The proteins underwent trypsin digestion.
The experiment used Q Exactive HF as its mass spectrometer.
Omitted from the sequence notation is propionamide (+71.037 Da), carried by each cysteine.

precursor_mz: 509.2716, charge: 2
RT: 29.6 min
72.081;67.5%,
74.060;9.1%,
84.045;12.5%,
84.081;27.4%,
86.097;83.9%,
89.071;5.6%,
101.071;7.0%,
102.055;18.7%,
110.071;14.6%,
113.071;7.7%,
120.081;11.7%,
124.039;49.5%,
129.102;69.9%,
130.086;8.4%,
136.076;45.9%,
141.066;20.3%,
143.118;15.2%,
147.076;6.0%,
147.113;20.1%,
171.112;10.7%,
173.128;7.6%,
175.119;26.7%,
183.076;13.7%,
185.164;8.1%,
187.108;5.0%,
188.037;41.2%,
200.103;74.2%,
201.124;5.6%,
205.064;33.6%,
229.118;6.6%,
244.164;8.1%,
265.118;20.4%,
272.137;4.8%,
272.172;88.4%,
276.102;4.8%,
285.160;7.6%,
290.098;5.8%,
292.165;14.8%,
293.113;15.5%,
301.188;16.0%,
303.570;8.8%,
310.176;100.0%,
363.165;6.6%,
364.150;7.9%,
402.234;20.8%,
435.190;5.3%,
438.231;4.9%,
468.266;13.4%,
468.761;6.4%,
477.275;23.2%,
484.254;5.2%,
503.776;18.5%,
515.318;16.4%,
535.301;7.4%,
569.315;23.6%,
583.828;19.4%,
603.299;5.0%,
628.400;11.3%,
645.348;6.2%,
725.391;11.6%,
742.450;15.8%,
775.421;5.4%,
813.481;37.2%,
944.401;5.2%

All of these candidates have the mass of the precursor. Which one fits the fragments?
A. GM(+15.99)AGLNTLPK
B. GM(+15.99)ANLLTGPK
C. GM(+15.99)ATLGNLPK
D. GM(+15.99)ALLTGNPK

Answer: B
Series b and y, matched ions: 6 for A, 10 for B, 6 for C and 6 for D.

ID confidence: 0.99
Identified fragments: Imm-L/I 86.097, y_1-H2O 129.102, y_8 813.481, b_2 205.064, Imm-K-NH3 84.081, p-CH4SO++ 477.275, y_4 402.234, b_2-CH4SO 141.066, y_1 147.113, y_5 515.318, y_3 301.188, y_7 742.450, y_6 628.400, Imm-T 74.060, y_1-NH3 130.086, y_2 244.164, b_3 276.102